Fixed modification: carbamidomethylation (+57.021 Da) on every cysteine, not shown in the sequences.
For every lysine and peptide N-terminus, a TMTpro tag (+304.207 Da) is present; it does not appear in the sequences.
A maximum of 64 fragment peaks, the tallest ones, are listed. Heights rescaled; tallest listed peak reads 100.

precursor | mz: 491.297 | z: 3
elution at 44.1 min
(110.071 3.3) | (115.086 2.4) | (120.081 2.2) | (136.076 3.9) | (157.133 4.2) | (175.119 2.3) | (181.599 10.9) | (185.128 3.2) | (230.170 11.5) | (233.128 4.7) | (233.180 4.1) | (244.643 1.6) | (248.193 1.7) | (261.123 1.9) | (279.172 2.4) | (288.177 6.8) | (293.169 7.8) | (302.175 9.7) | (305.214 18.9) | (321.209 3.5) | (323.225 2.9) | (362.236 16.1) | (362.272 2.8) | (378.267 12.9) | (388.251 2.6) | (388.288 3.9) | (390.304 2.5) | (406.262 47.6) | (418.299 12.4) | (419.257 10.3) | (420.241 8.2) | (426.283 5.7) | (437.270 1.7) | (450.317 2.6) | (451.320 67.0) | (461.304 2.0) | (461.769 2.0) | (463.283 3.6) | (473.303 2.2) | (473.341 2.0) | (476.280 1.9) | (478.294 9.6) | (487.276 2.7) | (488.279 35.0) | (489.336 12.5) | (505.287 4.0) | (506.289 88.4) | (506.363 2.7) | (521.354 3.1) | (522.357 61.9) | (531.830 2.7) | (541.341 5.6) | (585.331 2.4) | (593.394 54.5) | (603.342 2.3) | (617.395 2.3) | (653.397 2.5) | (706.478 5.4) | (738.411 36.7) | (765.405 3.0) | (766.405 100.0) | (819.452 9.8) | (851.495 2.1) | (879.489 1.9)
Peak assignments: 451.32 -> y1+ +K, 522.36 -> y2+ +A, 593.39 -> y3+ +A, 706.48 -> y4+ +I, 362.24 -> b1+ +G, 419.26 -> b2+ +G, 506.29 -> b3+ +S, 603.34 -> b4+ +P, 766.41 -> b5+ +Y, 879.49 -> b6+ +I, 488.28 -> b3-H2O+, 585.33 -> b4-H2O+, 478.29 -> a3+, 738.41 -> a5+, 851.50 -> a6+, 157.13 -> internal IA-CO, 185.13 -> internal IA, 233.13 -> internal PY-CO, 261.12 -> internal PY, 136.08 -> immonium Y, 305.21 -> intact tag
Likeliest peptide: GGSPYIAAK
Posterior probability: 99%
Alternatives: none in contention
Modified residues: only the fixed ones | Elemental formula: C55[13C]14H112N12[15N]4O18 | Theoretical neutral mass: 1470.8692 Da | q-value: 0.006 | From protein: Mitochondrial import inner membrane translocase subunit TIM14 (Dnajc19, Q9CQV7) | Residues: 94-102 | Protein's organism: Mus musculus | Precursor neutral mass: 1470.869 Da | Residues whose order the peaks leave open: none

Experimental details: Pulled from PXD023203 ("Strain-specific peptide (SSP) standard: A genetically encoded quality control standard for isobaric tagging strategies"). The biological source of the sample is Mus musculus. Recorded for this sample: material: liver; mixed channels: liver from 8 mouse strains (129S1/SvImJ, A/J, C57BL/6J, CAST/EiJ, NOD/ShiLtJ, NZO/HlLtJ, PWK/PhJ, WSB/EiJ). Proteins were proteolysed with trypsin. Setup: Orbitrap Eclipse, HCD.